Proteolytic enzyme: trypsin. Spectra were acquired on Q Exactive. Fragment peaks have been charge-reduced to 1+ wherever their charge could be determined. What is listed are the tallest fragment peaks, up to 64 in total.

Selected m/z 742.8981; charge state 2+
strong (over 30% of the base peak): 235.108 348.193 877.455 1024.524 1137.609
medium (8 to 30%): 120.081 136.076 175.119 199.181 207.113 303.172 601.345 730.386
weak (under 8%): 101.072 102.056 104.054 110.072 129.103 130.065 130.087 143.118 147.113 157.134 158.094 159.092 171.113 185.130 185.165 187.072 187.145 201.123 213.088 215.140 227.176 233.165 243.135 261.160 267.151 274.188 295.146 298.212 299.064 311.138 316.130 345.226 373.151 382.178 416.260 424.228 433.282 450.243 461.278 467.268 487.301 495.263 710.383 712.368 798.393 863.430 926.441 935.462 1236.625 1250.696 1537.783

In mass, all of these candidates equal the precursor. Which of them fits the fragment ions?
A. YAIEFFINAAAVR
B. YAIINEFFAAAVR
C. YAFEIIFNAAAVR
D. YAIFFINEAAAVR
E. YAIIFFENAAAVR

E

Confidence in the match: 0.99
Matched peaks:
102.06 → Imm-E
120.08 → Imm-F
136.08 → Imm-Y
143.12 → AV-CO internal
157.13 → AI-CO internal
158.09 → y1-NH3
171.11 → AV internal
175.12 → y1
185.13 → AI internal
199.18 → II-CO internal
207.11 → a2
227.18 → II internal
233.17 → IF-CO internal
235.11 → b2
261.16 → IF internal
267.15 → FF-CO internal
274.19 → y2
295.15 → FF internal
298.21 → AII internal
345.23 → y3
348.19 → b3
416.26 → y4
433.28 → a4
461.28 → b4
487.30 → y5
601.35 → y6
730.39 → y7
877.46 → y8
1024.52 → y9
1137.61 → y10
1250.70 → y11